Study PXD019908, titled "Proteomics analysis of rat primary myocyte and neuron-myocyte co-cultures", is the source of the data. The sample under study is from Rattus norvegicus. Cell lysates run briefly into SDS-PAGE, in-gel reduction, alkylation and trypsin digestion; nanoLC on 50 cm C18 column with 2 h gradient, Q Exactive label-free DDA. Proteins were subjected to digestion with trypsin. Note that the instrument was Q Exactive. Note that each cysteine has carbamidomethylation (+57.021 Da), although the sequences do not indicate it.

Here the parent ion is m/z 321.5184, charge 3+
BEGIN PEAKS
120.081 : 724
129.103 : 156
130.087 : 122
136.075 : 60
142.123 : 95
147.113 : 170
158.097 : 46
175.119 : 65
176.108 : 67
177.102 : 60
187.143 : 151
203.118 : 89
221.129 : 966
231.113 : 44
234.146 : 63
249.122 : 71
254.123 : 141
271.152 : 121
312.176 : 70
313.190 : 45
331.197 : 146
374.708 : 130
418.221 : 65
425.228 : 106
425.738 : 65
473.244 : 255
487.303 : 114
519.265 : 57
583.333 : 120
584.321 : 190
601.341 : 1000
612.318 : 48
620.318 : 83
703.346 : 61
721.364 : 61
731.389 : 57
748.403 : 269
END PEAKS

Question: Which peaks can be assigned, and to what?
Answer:
120.081: imm F
129.103: y1-H2O
130.087: y1-NH3
147.113: y1
187.143: a2
221.129: TF-CO internal
231.113: TF-H2O internal
234.146: y2
249.122: TF internal
271.152: NR internal
313.190: y3-H2O
331.197: y3
374.708: y6^2
418.221: FNR internal
425.228: y7^2
487.303: y4
519.265: TFNR internal
583.333: y5-H2O
584.321: y5-NH3
601.341: y5
731.389: y6-NH3
748.403: y6

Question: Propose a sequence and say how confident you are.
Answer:
1) ITFNRPSK, 99%

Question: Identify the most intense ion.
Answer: Ion y5 is the peak at m/z 601.341: the last 5 residues (NRPSK), charge 1+.

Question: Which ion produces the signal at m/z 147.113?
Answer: m/z 147.113 is assigned as y1, that is, the last residue (K), charge 1+.

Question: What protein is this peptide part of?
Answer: Enoyl-CoA delta isomerase 2 (Eci2, Q5XIC0), residues 151 to 158; number of other genes with the same peptide: 2.

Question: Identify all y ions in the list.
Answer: y1, y2, y3, y4, y5, y6 and y7.